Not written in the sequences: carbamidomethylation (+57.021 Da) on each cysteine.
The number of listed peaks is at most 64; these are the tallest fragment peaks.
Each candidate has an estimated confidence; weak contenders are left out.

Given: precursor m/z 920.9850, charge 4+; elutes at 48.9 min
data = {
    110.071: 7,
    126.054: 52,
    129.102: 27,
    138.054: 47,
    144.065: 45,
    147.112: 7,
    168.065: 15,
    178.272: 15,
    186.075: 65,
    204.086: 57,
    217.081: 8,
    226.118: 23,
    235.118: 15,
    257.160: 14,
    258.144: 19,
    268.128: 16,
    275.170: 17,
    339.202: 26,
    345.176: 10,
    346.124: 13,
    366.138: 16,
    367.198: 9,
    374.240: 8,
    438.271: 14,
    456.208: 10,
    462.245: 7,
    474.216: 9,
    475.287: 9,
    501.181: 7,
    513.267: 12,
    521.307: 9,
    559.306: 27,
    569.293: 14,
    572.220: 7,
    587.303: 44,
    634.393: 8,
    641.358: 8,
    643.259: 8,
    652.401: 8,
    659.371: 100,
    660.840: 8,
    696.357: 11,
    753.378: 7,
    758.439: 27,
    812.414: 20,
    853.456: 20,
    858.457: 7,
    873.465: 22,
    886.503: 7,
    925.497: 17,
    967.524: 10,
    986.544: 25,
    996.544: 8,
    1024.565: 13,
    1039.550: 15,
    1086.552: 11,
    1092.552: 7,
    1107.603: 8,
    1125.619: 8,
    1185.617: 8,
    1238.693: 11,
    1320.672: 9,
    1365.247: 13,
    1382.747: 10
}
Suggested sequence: unknown
Precursor neutral mass: 3679.911 Da

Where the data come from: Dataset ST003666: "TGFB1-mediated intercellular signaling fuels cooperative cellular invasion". The sample derives from Homo sapiens. The sample: material: conditioned medium; strain: leader subpopulation. enzyme=trypsin. These are HCD spectra acquired on Thermo Orbitrap Fusion Lumos Tribrid.